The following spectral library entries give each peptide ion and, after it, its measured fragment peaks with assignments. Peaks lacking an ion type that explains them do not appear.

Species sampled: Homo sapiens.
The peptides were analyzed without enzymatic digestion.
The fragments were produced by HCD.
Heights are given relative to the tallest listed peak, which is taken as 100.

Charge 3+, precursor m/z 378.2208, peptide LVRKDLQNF
101.0715(6.6) [immonium Q]
120.0809(100.0) [immonium F]
166.0864(21.6) [y1]
185.1659(8.8) [a2]
306.6960(8.6) [b5²⁺]
369.2641(3.3) [b3]
499.2988(6.7) [internal-VRKD]
612.3831(19.5) [b5]
853.5306(5.0) [b7]
Estimated probability: 95%

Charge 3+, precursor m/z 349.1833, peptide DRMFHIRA
104.0529(20.7) [immonium M]
110.0713(100.0) [immonium H]
120.0808(50.7) [immonium F]
223.1546(7.7) [internal-HI-CO]
229.1300(10.6) [y2-NH3]
246.1557(15.8) [y2]
248.6539(11.4) [y4²⁺]
251.1496(5.9) [internal-HI]
255.1086(48.3) [b2-NH3]
272.1354(55.7) [b2]
342.2149(6.3) [y3-NH3]
359.2402(71.1) [y3]
375.1800(21.1) [a3]
403.1766(21.1) [b3]
479.2725(4.9) [y4-NH3]
496.2996(29.2) [y4]
522.2491(33.9) [a4]
550.2451(18.6) [b4]
Estimated probability: 99%

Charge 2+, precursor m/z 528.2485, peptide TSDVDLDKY
136.0760(16.8) [immonium Y]
161.0923(100.0) [a2]
171.0771(13.1) [b2-H2O]
175.0711(8.5) [internal-SD-CO]
187.1077(35.6) [internal-DV-CO]
189.0873(28.1) [b2]
201.1234(19.7) [internal-DL-CO]
203.0669(13.3) [internal-SD]
215.1035(27.3) [internal-DV]
229.1193(12.4) [internal-DL]
244.1302(42.6) [internal-DK]
286.1044(32.4) [b3-H2O]
304.1144(32.9) [b3]
310.1765(54.5) [y2]
330.1303(36.3) [internal-DVD]
344.1462(17.1) [internal-DLD]
357.2154(7.8) [internal-LDK]
417.1614(18.5) [internal-SDVD]
425.2053(29.6) [y3]
443.2157(9.5) [internal-DVDL]
538.2896(10.4) [y4]
653.3182(16.4) [y5]
752.3909(5.3) [y6]
867.4241(10.2) [y7]
Estimated probability: 99%

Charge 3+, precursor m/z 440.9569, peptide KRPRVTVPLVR
175.1181(51.0) [y1]
242.6642(47.7) [y4²⁺]
268.1773(23.7) [b2-NH3]
269.6819(22.9) [b4²⁺]
387.2737(37.8) [y3]
419.2755(40.4) [b7²⁺]
484.3246(100.0) [y4]
518.8378(69.4) [y9²⁺]
524.3427(39.9) [b9²⁺]
Estimated probability: 99%